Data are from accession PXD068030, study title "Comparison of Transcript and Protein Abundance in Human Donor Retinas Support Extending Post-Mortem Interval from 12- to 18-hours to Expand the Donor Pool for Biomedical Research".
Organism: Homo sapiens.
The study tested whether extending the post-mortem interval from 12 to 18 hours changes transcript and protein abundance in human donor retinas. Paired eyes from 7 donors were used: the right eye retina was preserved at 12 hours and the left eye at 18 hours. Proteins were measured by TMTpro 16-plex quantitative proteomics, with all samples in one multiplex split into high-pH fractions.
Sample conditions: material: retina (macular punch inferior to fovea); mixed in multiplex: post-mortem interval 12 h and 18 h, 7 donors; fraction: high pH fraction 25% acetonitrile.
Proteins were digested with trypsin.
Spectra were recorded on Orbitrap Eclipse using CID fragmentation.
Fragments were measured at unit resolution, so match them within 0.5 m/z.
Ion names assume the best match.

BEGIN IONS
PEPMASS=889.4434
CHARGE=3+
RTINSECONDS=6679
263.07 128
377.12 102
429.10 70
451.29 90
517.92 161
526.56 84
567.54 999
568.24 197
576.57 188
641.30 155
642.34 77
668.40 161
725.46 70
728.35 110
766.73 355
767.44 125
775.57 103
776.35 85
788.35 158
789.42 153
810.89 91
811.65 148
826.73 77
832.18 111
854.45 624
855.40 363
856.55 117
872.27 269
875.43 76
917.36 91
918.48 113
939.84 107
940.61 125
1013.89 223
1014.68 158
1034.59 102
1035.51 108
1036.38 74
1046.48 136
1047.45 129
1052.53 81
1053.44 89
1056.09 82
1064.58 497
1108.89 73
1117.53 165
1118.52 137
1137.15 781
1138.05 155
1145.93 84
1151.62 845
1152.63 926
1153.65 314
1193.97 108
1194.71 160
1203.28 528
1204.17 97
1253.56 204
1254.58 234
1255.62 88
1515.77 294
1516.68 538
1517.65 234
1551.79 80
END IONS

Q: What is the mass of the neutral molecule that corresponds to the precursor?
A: 2665.308 Da [(m/z − 1.00728) × 3].

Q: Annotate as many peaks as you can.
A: 263.07 = y2 +PF | 377.12 = y3 +N | 641.30 = y5 +TY | 788.35 = y6 +F | 917.36 = y7 +E | 1046.48 = y8 +E | 1117.53 = y9 +A | 1515.77 = y13 | 668.40 = b3 +[TMTpro]-YSI | 725.46 = b4 +G | 854.45 = b5 +E | 1052.53 = b7 +PT | 1151.62 = b8 +V | 775.57 = b12^2+ | 810.89 = b13^2+ +A | 875.43 = b14^2+ +E | 1013.89 = b16^2+ +EF | 1145.93 = b18^2+ +TY | 1034.59 = b7-H2O | 766.73 = b12-H2O^2+ | 642.34 = y5 M+1 | 855.40 = b5 M+1 | 1118.52 = y9 M+1

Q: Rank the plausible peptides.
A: [TMTpro]-YSIGEPTVPSTLAEEFTYNPF
Posterior probability: 0.99